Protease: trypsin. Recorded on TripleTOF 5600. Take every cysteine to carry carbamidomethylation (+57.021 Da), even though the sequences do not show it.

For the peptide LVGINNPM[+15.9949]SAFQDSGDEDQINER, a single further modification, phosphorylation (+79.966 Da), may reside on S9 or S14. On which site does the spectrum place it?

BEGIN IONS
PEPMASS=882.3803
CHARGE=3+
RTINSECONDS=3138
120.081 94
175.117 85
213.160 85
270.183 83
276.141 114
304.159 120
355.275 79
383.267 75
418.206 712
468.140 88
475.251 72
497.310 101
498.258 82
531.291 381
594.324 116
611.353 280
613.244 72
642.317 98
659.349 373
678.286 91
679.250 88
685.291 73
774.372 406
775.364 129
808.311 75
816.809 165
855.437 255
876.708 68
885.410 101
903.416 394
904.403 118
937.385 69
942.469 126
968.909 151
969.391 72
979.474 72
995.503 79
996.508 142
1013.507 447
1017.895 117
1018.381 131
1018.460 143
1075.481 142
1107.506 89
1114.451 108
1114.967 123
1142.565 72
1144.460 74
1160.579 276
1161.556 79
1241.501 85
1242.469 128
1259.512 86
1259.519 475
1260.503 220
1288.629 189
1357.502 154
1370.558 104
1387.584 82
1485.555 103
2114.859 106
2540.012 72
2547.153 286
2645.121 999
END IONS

The peptide is LVGINNPM[+15.9949]SAFQDS[+79.9663]GDEDQINER; the site is S14. A fit to b_10 at 1013.507, b_11 at 1160.579 and b_12 at 1288.629 is obtained with S14 and not with S9.

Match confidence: 0.98
Identified fragments: Imm-F at 120.081; y_1 at 175.117; b_2 at 213.160; b_3 at 270.183; y_2 at 304.159; b_4 at 383.267; y_3 at 418.206; b_5 at 497.310; y_4 at 531.291; b_6-NH3 at 594.324; b_6 at 611.353; y_5-NH3 at 642.317; y_5 at 659.349; y_11²⁺ at 679.250; y_6 at 774.372; y_13-NH3²⁺ at 808.311; y_13²⁺ at 816.809; b_8 at 855.437; precursor-NH3³⁺ at 876.708; y_7-H2O at 885.410; y_7 at 903.416; b_9 at 942.469; y_17-H3PO4²⁺ at 968.909; b_10-H2O at 995.503; b_10 at 1013.507; y_17²⁺ at 1017.895; y_8 at 1018.460; y_9 at 1075.481; b_11-H2O at 1142.565; b_11 at 1160.579; y_10 at 1242.469; y_11-H3PO4 at 1259.512; b_12 at 1288.629; y_11 at 1357.502; y_12-H3PO4 at 1387.584; y_12 at 1485.555; b_19 at 2114.859; precursor at 2645.121